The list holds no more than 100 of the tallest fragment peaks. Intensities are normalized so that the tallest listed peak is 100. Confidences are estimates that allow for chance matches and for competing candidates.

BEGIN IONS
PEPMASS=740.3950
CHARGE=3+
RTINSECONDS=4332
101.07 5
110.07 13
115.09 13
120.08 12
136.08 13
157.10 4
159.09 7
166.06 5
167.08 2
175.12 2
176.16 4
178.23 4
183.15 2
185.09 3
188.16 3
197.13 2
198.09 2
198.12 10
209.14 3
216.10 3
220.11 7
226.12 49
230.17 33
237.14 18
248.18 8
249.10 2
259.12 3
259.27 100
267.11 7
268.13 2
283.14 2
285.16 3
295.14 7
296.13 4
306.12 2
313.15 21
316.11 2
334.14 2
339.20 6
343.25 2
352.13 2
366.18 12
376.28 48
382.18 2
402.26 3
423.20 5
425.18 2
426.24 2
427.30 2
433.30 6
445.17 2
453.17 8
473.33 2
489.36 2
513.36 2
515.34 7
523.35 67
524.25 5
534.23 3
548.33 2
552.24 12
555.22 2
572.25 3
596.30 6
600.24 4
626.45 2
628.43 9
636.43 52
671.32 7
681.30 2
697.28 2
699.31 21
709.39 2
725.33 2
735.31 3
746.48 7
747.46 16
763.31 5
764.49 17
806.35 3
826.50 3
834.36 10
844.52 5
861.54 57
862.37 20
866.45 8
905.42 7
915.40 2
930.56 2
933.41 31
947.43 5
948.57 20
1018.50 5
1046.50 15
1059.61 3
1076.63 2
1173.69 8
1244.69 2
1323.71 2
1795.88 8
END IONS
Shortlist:
1) VHEGEFYALPQSPQLFK[+229.1629] (confidence 99%)
Molecular formula: C102[13C]4H156N23[15N]O28 | Monoisotopic mass: 2218.1625 Da | Matched intensity: 70% | Backbone bonds with an ion: 15 of 16 | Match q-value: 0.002 | Source protein: Aspartate--tRNA(Asp/Asn) ligase (aspS, O32038) | Residues: 188-204 | Organism: Bacillus subtilis
Annotation:
376.28: y1
523.35: y2
636.43: y3
764.49: y4
861.54: y5
948.57: y6
1076.63: y7
1173.69: y8
237.14: b2
366.18: b3
423.20: b4
552.24: b5
699.31: b6
862.37: b7
933.41: b8
1046.50: b9
746.48: y4-H2O
747.46: y4-NH3
844.52: y5-NH3
930.56: y6-H2O
1059.61: y7-NH3
534.23: b5-H2O
681.30: b6-H2O
915.40: b8-H2O
671.32: b12-NH3^2
209.14: a2
524.25: a5
905.42: a8
1018.50: a9
157.10: internal-SP-CO
167.08: internal-SP-H2O
185.09: internal-SP
198.09: internal-QS-H2O
198.12: internal-PQ-CO
216.10: internal-QS
226.12: internal-PQ
249.10: internal-HE-H2O
267.11: internal-HE
295.14: internal-PQS-H2O
313.15: internal-PQS
316.11: internal-EGE
334.14: internal-GEF
339.20: internal-LPQ
382.18: internal-FYA
426.24: internal-LPQS
453.17: internal-HEGE
101.07: Q immonium
110.07: H immonium
120.08: F immonium
136.08: Y immonium
230.17: whole tag

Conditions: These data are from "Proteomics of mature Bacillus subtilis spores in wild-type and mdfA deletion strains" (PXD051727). The origin of the sample is Bacillus subtilis PY79. Sample details: strain: PY79; material: mature spores; extract: high pH reversed-phase peptide fraction; fraction: 4. enzyme=trypsin. Instrument of acquisition: Orbitrap Fusion.